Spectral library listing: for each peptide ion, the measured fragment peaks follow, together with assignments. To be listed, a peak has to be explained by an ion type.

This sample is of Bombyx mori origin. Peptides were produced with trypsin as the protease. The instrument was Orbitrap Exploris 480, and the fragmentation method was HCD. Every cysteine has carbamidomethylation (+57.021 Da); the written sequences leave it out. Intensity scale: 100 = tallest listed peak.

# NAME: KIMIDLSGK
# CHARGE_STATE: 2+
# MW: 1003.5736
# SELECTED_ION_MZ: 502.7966
MZ  RelativeIntensity  Annotation
129.10  100  y1-H2O
130.09  22  y1-NH3
147.11  34  y1
204.14  10  y2
291.17  15  y3
404.25  8  y4
519.28  11  y5
632.36  15  y6
763.41  31  y7
876.49  14  y8
//
Match confidence: 0.99

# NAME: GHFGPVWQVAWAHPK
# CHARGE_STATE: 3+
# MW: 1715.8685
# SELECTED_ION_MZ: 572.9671
MZ  RelativeIntensity  Annotation
159.09  100  immonium W
167.09  7  a2
169.13  7  int PV-CO
171.11  6  int VA
195.09  23  b2
197.13  12  int PV
235.12  6  int HP
244.17  30  y2
315.15  7  int WQ
342.16  12  b3
381.23  14  y3
391.20  6  b7²⁺
395.18  12  int WAH
399.17  15  b4
452.27  9  y4
466.22  16  int AWAH
567.31  14  a6
577.29  6  b6-H2O
595.30  54  b6
638.34  15  y5
709.38  30  y6
781.38  15  b7
808.45  20  y7
909.45  14  b8
919.49  12  y8-NH3
936.51  7  y8
//
Match confidence: 0.99

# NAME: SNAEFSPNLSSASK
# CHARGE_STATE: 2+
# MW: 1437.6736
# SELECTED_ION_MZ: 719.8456
MZ  RelativeIntensity  Annotation
185.06  12  b2-NH3
202.08  100  b2
256.09  10  b3-NH3
273.12  50  b3
385.14  13  b4-NH3
392.22  15  y4
402.17  16  b4
462.20  14  int NAEF
479.25  21  y5
803.43  76  y8
890.47  62  y9
1037.54  55  y10
1166.58  20  y11
1237.62  14  y12
//
Match confidence: 0.99

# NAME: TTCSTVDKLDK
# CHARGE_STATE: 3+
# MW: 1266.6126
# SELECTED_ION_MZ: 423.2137
MZ  RelativeIntensity  Annotation
133.04  8  immonium C(cam)
147.11  100  y1
175.11  6  a2
203.10  4  b2
244.13  4  y2-H2O
262.14  6  y2
375.22  4  y3
503.32  6  y4
533.28  4  y9²⁺
618.35  10  y5
717.42  6  y6
818.46  7  y7
905.50  7  y8
//
Match confidence: 0.99